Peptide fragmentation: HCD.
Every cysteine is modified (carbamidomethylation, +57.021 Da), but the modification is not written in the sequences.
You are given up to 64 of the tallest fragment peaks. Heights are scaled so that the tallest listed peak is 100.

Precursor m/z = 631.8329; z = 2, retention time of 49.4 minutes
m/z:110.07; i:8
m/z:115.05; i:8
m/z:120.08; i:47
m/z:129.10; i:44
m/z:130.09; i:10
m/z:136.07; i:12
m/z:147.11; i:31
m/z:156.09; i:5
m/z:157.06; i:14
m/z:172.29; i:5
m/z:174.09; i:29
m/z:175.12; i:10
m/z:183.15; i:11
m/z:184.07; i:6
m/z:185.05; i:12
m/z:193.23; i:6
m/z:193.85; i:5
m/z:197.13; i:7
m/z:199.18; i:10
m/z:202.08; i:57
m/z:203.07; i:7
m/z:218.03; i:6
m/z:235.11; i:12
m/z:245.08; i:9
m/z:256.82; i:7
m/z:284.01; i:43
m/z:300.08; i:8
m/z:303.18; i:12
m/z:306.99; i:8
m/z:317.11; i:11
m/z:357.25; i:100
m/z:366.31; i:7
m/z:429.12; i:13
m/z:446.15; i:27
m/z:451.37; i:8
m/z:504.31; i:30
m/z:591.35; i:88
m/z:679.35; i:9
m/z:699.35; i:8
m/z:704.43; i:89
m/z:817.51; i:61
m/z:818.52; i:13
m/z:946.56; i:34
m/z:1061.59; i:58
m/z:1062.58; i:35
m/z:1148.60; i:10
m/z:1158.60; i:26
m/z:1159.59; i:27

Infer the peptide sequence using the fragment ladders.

Given a precursor m/z of 631.8329 and a charge of 2+, the neutral mass equals 1261.651 Da.

Beginning at water plus a proton (19.018), read the y ions from the C-terminus:
y1 147.11: +128.09 = K
y3 357.25: +210.14 = a gap consistent with L/I + P
y4 504.31: +147.06 = F
y5 591.35: +87.04 = S
y6 704.43: +113.08 = L/I
y7 817.51: +113.08 = L/I
y8 946.56: +129.05 = E
y9 1061.59: +115.03 = D
Difference between MH+ and the last y ion: 201.07 = a gap consistent with N + S

b-ion ladder, read starting at the N-terminus, from a single proton (1.007):
b2 202.08: +201.07 = a gap consistent with N + S
b3 317.11: +115.03 = D
b4 446.15: +129.04 = E

Putting the steps together: (201.07 Da)DELLSF(210.14 Da)K. This is not a full sequence. Leu and Ile weigh the same, so both are written L.

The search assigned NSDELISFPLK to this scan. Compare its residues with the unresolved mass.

- NS: calculated 201.075, observed 201.07
- PL: calculated 210.137, observed 210.14
Total: 1261.655 Da calculated, 1261.651 Da from the precursor.

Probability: 0.99
Peaks accounted for: 120.08 imm. F; 129.10 y1-H2O; 130.09 y1-NH3; 147.11 y1; 174.09 a2; 184.07 b2-H2O; 185.05 b2-NH3; 202.08 b2; 203.07 int SD; 235.11 int SF; 245.08 int DE; 300.08 b3-NH3; 317.11 b3; 357.25 y3; 429.12 b4-NH3; 446.15 b4; 504.31 y4; 591.35 y5; 704.43 y6; 817.51 y7; 946.56 y8; 1061.59 y9